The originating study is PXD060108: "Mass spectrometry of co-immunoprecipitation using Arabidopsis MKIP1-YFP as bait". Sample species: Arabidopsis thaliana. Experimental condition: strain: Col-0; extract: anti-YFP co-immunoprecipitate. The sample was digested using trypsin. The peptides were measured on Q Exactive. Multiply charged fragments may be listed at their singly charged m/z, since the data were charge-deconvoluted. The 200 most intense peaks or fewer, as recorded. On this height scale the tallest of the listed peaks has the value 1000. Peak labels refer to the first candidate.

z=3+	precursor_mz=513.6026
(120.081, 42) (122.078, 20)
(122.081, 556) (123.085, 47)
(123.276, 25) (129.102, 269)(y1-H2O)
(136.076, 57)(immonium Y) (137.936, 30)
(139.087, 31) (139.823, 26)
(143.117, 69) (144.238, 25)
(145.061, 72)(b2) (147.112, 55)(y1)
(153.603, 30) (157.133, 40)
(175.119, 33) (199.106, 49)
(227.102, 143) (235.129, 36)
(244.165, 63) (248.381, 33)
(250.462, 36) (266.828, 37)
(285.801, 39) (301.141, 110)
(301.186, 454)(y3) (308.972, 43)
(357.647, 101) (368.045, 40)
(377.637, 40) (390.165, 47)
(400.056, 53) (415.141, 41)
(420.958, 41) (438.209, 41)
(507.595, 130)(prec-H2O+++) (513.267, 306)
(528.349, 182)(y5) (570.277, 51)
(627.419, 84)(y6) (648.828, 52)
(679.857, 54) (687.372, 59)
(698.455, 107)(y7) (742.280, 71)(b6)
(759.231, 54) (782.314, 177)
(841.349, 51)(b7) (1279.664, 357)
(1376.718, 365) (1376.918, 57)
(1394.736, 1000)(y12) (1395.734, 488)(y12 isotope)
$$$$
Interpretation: GSPEYWVAVVKPGK + a sodium ion in place of a proton (+21.982 Da) (site open) [fairly confident]
Protein match: Large ribosomal subunit protein uL16c (rpl16, P56793)
Precursor neutral mass: 1537.786 Da